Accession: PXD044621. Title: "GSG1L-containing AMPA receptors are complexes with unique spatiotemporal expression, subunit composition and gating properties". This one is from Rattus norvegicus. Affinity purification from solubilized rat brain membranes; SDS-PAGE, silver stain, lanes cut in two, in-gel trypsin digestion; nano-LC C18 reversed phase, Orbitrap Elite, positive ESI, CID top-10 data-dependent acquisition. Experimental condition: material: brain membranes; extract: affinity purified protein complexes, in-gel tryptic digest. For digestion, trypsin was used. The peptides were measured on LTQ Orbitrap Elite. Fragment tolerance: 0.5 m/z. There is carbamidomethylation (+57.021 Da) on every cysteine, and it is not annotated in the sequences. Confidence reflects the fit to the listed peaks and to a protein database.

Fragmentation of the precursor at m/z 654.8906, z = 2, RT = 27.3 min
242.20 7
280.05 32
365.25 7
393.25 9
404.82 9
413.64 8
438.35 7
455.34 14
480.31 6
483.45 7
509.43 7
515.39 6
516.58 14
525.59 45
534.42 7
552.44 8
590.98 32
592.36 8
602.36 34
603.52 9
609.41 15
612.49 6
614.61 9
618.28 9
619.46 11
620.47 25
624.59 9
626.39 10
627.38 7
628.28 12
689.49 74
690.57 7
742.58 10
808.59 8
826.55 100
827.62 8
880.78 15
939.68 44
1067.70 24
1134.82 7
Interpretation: KIQLHSSQVLR (prob. 0.99)
Mods: none; Molecular formula: C57H101N19O16; Calculated monoisotopic mass: 1307.7674 Da; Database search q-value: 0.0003; Neutral mass: 1307.767 Da; Order not fixed by the main ion series: Q8-L10
Peak assignments: 515.39 y(4); 602.36 y(5); 689.49 y(6); 826.55 y(7); 939.68 y(8); 1067.70 y(9); 534.42 y(9) 2+; 590.98 y(10) 2+; 242.20 b(2); 483.45 b(4); 620.47 b(5); 1134.82 b(10); 808.59 y(7)-H2O; 404.82 y(7)-H2O 2+; 525.59 y(9)-H2O 2+; 455.34 a(4); 603.52 y(5) M+1; 827.62 y(7) M+1